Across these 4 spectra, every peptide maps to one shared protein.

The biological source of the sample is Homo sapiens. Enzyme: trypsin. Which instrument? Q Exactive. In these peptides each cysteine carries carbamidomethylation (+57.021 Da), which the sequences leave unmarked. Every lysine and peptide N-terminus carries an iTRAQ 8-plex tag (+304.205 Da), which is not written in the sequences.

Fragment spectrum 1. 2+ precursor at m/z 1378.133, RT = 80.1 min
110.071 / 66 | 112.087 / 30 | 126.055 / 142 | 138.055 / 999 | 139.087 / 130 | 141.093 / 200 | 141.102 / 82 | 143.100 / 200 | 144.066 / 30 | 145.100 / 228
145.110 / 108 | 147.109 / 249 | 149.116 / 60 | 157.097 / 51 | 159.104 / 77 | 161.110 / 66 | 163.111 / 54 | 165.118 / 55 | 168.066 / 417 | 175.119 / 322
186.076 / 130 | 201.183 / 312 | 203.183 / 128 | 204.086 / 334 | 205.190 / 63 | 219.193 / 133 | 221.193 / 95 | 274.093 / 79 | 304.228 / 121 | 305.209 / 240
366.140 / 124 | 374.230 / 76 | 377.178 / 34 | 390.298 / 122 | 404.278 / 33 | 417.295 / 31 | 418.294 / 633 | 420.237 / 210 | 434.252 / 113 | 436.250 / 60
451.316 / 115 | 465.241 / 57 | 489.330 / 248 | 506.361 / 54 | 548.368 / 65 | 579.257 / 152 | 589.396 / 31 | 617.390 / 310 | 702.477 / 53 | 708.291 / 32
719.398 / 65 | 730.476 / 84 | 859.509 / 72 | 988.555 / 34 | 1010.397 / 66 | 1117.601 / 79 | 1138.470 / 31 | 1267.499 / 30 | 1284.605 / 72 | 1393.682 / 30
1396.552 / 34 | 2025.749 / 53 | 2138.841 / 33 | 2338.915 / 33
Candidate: IAQLEEELEEEQGNMEAMSDR, probability 0.99
Ions assigned:
| m/z | ion |
|---|---|
| 112.09 | imm. R-NH3 |
| 175.12 | y(1) |
| 305.21 | tag ion |
| 377.18 | y(3) |
| 390.30 | a(1) |
| 418.29 | b(1) |
| 489.33 | b(2) |
| 579.26 | y(5) |
| 589.40 | a(3) |
| 617.39 | b(3) |
| 702.48 | a(4) |
| 708.29 | y(6) |
| 730.48 | b(4) |
| 859.51 | b(5) |
| 988.56 | b(6) |
| 1010.40 | y(9) |
| 1117.60 | b(7) |
| 1138.47 | y(10) |
| 1267.50 | y(11) |
| 1396.55 | y(12) |

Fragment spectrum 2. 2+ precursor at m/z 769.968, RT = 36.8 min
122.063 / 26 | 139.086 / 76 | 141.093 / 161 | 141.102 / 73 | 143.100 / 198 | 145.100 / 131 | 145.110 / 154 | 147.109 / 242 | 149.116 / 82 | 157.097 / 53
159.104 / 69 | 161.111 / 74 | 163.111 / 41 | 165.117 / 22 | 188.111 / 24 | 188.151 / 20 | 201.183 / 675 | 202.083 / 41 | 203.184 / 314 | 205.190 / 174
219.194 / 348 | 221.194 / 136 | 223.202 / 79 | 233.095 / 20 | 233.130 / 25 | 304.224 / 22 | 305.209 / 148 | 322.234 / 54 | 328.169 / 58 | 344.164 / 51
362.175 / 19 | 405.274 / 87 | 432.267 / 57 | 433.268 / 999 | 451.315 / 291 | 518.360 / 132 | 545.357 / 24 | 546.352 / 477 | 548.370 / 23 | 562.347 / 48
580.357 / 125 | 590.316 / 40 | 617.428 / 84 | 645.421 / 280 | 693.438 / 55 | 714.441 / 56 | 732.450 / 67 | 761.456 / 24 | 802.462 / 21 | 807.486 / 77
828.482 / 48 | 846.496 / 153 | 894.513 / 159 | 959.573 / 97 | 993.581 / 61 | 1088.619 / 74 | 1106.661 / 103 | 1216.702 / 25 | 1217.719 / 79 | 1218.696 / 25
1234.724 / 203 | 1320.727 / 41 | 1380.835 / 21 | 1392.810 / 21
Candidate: QLVSNLEK, probability 0.99
Ions assigned:
| m/z | ion |
|---|---|
| 202.08 | int SN |
| 305.21 | tag ion |
| 405.27 | a(1) |
| 433.27 | b(1) |
| 451.32 | y(1) |
| 518.36 | a(2) |
| 546.35 | b(2) |
| 562.35 | y(2)-H2O |
| 580.36 | y(2) |
| 617.43 | a(3) |
| 645.42 | b(3) |
| 693.44 | y(3) |
| 714.44 | b(4)-H2O |
| 732.45 | b(4) |
| 761.46 | p-NH3++ |
| 807.49 | y(4) |
| 828.48 | b(5)-H2O |
| 846.50 | b(5) |
| 894.51 | y(5) |
| 959.57 | b(6) |
| 993.58 | y(6) |
| 1088.62 | b(7) |
| 1106.66 | y(7) |

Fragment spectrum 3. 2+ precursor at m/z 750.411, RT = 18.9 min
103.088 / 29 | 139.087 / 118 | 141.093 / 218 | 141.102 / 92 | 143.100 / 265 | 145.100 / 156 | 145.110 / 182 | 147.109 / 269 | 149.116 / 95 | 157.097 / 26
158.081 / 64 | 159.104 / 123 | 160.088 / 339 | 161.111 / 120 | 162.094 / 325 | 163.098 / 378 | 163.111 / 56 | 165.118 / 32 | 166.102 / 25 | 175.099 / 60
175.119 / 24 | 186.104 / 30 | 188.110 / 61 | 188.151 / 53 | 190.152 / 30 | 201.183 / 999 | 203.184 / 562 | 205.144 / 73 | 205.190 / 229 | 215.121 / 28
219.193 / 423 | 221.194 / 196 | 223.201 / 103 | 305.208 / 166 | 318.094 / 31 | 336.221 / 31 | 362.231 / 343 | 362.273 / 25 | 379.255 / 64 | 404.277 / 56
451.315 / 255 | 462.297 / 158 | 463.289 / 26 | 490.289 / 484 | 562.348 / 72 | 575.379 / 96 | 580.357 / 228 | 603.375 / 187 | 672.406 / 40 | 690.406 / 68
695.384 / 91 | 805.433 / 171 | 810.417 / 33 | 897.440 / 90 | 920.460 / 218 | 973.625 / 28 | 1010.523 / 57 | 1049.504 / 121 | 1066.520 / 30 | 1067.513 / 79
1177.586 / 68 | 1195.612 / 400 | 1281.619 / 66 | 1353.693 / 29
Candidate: GQLSDDEK, probability 0.99
Ions assigned:
| m/z | ion |
|---|---|
| 318.09 | int SDD |
| 362.23 | b(1) |
| 451.32 | y(1) |
| 462.30 | a(2) |
| 490.29 | b(2) |
| 562.35 | y(2)-H2O |
| 575.38 | a(3) |
| 580.36 | y(2) |
| 603.38 | b(3) |
| 690.41 | b(4) |
| 695.38 | y(3) |
| 805.43 | b(5) |
| 810.42 | y(4) |
| 897.44 | y(5) |
| 920.46 | b(6) |
| 1010.52 | y(6) |
| 1049.50 | b(7) |

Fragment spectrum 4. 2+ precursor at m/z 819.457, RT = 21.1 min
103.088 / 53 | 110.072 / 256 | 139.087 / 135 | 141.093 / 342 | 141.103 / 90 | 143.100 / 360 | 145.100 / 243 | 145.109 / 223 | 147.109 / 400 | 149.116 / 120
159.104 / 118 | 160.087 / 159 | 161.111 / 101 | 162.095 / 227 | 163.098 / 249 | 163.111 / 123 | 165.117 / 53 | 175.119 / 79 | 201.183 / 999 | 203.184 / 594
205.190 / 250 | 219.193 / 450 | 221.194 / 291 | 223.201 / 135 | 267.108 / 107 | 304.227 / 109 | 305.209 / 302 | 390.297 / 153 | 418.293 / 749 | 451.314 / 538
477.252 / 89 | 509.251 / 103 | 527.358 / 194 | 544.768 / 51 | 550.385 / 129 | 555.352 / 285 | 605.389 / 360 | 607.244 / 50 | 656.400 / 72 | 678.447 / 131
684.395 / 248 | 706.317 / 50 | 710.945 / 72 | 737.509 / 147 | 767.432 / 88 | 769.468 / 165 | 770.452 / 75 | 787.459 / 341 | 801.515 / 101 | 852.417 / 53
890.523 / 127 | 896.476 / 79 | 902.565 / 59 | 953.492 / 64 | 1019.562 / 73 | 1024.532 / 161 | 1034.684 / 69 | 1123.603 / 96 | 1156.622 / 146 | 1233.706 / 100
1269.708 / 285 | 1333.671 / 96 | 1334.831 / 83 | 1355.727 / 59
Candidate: LHEM(ox)EGAVK, probability 0.99
Ions assigned:
| m/z | ion |
|---|---|
| 110.07 | imm. H |
| 305.21 | tag ion |
| 390.30 | a(1) |
| 418.29 | b(1) |
| 451.31 | y(1) |
| 509.25 | b(6)++ |
| 527.36 | a(2) |
| 544.77 | b(7)++ |
| 550.39 | y(2) |
| 555.35 | b(2) |
| 656.40 | a(3) |
| 678.45 | y(4) |
| 684.40 | b(3) |
| 767.43 | b(4)-CH4SO |
| 787.46 | p-CH4SO++ |
| 890.52 | y(6)-CH4SO |
| 896.48 | b(5)-CH4SO |
| 953.49 | b(6)-CH4SO |
| 1019.56 | y(7)-CH4SO |
| 1024.53 | b(7)-CH4SO |
| 1123.60 | b(8)-CH4SO |
| 1156.62 | y(8)-CH4SO |

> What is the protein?
Myosin-11 (MYH11, P35749).